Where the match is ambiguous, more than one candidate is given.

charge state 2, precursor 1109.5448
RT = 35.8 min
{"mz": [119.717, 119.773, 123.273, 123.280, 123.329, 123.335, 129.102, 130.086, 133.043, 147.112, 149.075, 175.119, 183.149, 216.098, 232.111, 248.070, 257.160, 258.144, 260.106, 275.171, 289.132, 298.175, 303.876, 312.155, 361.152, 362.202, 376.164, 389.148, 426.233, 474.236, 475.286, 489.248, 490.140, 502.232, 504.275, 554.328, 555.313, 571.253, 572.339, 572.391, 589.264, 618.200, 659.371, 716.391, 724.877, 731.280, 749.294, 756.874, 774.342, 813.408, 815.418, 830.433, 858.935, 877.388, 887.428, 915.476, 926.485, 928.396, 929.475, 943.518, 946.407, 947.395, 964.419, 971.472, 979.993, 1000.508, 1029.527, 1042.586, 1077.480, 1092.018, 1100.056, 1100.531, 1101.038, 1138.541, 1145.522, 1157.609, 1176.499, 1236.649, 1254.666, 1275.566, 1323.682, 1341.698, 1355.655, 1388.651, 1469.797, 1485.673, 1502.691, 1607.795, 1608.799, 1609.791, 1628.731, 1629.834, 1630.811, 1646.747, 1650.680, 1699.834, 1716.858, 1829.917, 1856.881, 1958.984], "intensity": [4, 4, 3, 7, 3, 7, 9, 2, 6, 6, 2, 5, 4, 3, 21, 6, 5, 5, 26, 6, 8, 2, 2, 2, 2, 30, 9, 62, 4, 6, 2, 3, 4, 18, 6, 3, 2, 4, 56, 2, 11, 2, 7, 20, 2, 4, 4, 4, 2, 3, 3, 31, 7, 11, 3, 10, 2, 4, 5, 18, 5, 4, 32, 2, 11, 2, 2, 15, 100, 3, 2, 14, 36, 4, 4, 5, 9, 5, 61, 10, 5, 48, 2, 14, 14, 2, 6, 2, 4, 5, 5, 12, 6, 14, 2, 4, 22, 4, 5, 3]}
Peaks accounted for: 147.112 y1 | 275.171 y2 | 362.202 y3 | 475.286 y4 | 572.339 y5 | 659.371 y6 | 716.391 y7 | 830.433 y8 | 943.518 y9 | 1042.586 y10 | 1157.609 y11 | 1254.666 y12 | 1341.698 y13 | 1469.797 y14 | 1629.834 y15 | 815.418 y15^2+ | 1716.858 y16 | 858.935 y16^2+ | 915.476 y17^2+ | 1958.984 y18 | 979.993 y18^2+ | 1029.527 y19^2+ | 260.106 b2 | 389.148 b3 | 502.232 b4 | 589.264 b5 | 749.294 b6 | 877.388 b7 | 964.419 b8 | 1176.499 b10 | 1275.566 b11 | 1388.651 b12 | 1502.691 b13 | 1646.747 b15 | 1856.881 b17 | 129.102 y1-H2O | 130.086 y1-NH3 | 257.160 y2-H2O | 258.144 y2-NH3 | 554.328 y5-H2O | 555.313 y5-NH3 | 813.408 y8-NH3 | 926.485 y9-NH3 | 1236.649 y12-H2O | 1323.682 y13-H2O | 1699.834 y16-NH3 | 971.472 y18-NH3^2+ | 571.253 b5-H2O | 731.280 b6-H2O | 946.407 b8-H2O | 947.395 b8-NH3 | 1485.673 b13-NH3 | 1628.731 b15-H2O | 133.043 a1 | 232.111 a2 | 361.152 a3 | 474.236 a4 | 1100.531 precursor-H2O^2+ | 1101.038 precursor-NH3^2+ | 216.098 internal SQ | 248.070 internal SC[+57.0215] | 289.132 internal C[+57.0215]K | 298.175 internal SPI | 312.155 internal PDV | 376.164 internal SC[+57.0215]K | 426.233 internal PISQ | 489.248 internal ISC[+57.0215]K
Top hit: C[+57.0215]VEISC[+57.0215]KSPDVINGSPISQK, 99%
Modified residues: carbamidomethylation on C1 and carbamidomethylation on C6
Formula: C92H156N26O33S2
Mass error: -0.9 ppm
Matched intensity: 79%
Cleavages seen: 19 of 19
From protein: Complement factor H (CFH, P08603)
Location: 205-224
Stretches of unproven order: none

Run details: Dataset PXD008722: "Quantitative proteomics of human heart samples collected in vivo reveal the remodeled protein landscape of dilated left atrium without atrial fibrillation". Organism(s): Homo sapiens. Conditions of this sample: material: right atrium biopsy; clinical group: mitral valve regurgitation; fraction: 2. Protein digestion was performed with trypsin. Acquisition details: instrument Q Exactive, fragmentation HCD.